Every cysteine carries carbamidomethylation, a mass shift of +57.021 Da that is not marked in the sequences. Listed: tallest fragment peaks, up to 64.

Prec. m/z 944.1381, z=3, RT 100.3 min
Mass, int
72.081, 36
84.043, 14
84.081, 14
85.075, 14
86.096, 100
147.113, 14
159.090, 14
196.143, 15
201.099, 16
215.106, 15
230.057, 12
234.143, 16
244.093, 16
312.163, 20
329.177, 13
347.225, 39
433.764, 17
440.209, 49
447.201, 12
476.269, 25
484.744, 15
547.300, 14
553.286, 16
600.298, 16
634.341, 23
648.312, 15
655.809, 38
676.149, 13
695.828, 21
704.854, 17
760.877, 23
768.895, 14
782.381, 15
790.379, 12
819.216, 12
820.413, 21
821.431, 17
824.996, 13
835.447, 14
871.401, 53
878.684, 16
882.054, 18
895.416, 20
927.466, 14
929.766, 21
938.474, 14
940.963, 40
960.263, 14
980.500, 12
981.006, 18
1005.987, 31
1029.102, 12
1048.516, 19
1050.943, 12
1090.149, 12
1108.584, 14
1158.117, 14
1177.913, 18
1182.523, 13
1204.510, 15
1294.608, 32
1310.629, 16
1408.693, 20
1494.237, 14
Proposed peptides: {"DVYAHWVPVDQIICSNLWSAELSK": 0.99}
Modifications: only the fixed ones; Formula: C129H192N32O38S; Theoretical neutral mass: 2829.3796 Da; From protein: UDP-glucose 6-dehydrogenase (L484_006653, W9SAA4); Observed mass: 2829.392 Da
Assigned peaks: imm V 72.081, imm E-H2O 84.043, imm K-NH3 84.081, imm L/I 86.096, y1 147.113, imm W 159.090, b2 215.106, y2 234.143, internal DQ 244.093, y3 347.225, internal PVDQ 440.209, y4 476.269, b8 2+ 484.744, y5 547.300, y6 634.341, b11 2+ 655.809, y12-NH3 2+ 695.828, b13 2+ 768.895, y7 820.413, b7 871.401, prec-NH3 3+ 938.474, y17 2+ 980.500, y17 2+ isotope 981.006, b17 2+ 1005.987, y11 1294.608, b11 1310.629

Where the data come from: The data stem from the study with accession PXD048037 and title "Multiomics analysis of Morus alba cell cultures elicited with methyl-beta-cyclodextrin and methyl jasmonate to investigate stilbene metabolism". Biological source: Morus alba. Recorded for this sample: material: suspension culture cells; extract: total protein, phenol extraction, tryptic digest; treatment: control (unelicited); time: 24 h. The protease used was trypsin. Spectra were recorded on 6550 iFunnel Q-TOF LC/MS using CID fragmentation.